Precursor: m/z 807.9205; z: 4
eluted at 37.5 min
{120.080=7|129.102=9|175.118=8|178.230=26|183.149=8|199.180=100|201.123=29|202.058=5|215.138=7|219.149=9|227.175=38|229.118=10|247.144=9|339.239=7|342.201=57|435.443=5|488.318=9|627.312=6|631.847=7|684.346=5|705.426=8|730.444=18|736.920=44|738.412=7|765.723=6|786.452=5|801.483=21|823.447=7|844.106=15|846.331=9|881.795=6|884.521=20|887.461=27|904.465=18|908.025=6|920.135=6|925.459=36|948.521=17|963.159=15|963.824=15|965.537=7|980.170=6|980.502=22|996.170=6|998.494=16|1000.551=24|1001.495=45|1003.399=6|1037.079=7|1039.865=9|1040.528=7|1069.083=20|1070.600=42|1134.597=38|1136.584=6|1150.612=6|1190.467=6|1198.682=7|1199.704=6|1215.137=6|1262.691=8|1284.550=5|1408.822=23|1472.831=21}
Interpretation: LLDIDETEYHADGGKVPIKWM(ox)ALESILR [near certain, 99%]
Formula: C145H230N36O45S; Error: -0.2 ppm; Bonds covered: 17 of 27; From protein: Receptor tyrosine-protein kinase erbB-2 (ERBB2, P04626); Position in protein: 869-896; Taxon: Homo sapiens
Marked peaks:
y1 175.12
y4 488.32
y6 730.44
y7 801.48
y8 948.52
y9 1134.60
y10 1262.69
y10++ 631.85
y12 1472.83
y12++ 736.92
y13++ 786.45
y18++ 1000.55
y19++ 1069.08
y20++ 1150.61
y21++ 1215.14
y22+++ 844.11
y24+++ 925.46
y25+++ 963.16
y26+++ 1001.50
b2 227.18
b3 342.20
y8-CH4SO 884.52
y9-CH4SO 1070.60
y12-CH4SO 1408.82
y19-CH4SO++ 1037.08
a2 199.18
int(SI) 201.12
int(LD) 229.12
int(PIK) 339.24

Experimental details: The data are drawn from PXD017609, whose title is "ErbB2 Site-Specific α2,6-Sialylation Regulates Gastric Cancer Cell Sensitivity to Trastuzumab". In terms of species, the sample is from Homo sapiens. The sample: material: ErbB2 immunoprecipitate, gel band. Digest: trypsin. Spectra from Orbitrap Fusion, fragmentation method HCD.